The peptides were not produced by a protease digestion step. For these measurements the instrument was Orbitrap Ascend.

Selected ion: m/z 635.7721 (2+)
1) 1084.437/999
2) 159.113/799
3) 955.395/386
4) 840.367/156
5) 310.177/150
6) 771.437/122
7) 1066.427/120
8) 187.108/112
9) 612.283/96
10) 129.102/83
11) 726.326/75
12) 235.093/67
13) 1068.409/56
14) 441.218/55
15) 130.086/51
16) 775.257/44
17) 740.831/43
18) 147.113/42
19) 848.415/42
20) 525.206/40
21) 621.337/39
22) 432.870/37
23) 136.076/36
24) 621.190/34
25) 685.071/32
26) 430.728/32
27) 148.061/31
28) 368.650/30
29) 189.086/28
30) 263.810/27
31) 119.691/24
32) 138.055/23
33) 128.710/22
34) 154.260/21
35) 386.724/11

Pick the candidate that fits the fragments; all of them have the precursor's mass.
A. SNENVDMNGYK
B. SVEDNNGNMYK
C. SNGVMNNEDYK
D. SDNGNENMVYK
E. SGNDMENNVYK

B (SVEDNNGNMYK). Match counts for b and y ions: 3 for A, 9 for B, 2 for C, 2 for D and 2 for E.

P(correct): 99%
Assignments:
129.10  y1-H2O
130.09  y1-NH3
136.08  imm. Y
147.11  y1
159.11  a2
187.11  b2
310.18  y2
441.22  y3
612.28  y5
726.33  y6
840.37  y7
955.40  y8
1066.43  y9-H2O
1084.44  y9